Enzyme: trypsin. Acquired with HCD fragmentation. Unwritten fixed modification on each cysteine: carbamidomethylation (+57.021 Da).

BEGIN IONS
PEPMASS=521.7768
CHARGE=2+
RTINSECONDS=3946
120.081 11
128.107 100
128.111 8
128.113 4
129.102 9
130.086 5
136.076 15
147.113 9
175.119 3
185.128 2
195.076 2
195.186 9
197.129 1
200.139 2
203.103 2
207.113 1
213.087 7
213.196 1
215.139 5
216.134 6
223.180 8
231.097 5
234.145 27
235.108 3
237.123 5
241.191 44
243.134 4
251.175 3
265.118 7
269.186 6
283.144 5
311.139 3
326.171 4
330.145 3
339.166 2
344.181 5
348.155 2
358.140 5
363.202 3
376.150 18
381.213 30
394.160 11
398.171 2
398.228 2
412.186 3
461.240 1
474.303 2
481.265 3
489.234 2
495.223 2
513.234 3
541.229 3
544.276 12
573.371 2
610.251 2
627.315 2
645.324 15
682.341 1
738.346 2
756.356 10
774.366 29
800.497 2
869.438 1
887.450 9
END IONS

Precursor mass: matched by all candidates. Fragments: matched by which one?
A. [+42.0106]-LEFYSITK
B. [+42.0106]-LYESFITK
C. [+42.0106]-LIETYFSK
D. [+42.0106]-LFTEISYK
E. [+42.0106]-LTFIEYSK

[+42.0106]-LIETYFSK, choice C. For the b and y ions, the match counts are 2 for A, 2 for B, 9 for C, 2 for D and 3 for E.

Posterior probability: 0.99
Annotation:
| m/z | ion |
|---|---|
| 128.11 | a1 |
| 241.19 | a2 |
| 381.21 | y3 |
| 774.37 | y6 |
| 234.15 | y2 |
| 376.15 | internal ETY-18 |
| 136.08 | immonium Y |
| 645.32 | y5 |
| 544.28 | y4 |
| 120.08 | immonium F |
| 394.16 | internal ETY |
| 756.36 | y6-18 |
| 887.45 | y7 |
| 147.11 | y1 |
| 129.10 | y1-18 |
| 213.09 | internal ET-18 |
| 265.12 | internal TY |
| 216.13 | y2-18 |
| 269.19 | b2 |
| 231.10 | internal ET |
| 344.18 | internal IET |
| 215.14 | internal IE-28 |
| 130.09 | y1-17 |
| 283.14 | internal YF-28 |
| 237.12 | internal TY-28 |
| 243.13 | internal IE |
| 326.17 | internal IET-18 |
| 311.14 | internal YF |
| 481.27 | b4-18 |
| 251.18 | b2-18 |
| 235.11 | internal FS |
| 412.19 | internal TYF |
| 363.20 | y3-18 |
| 541.23 | internal ETYF |
| 398.23 | b3 |
| 398.17 | internal YFS |
| 627.32 | y5-18 |
| 203.10 | internal ET-28 |
| 207.11 | internal FS-28 |
| 869.44 | y7-18 |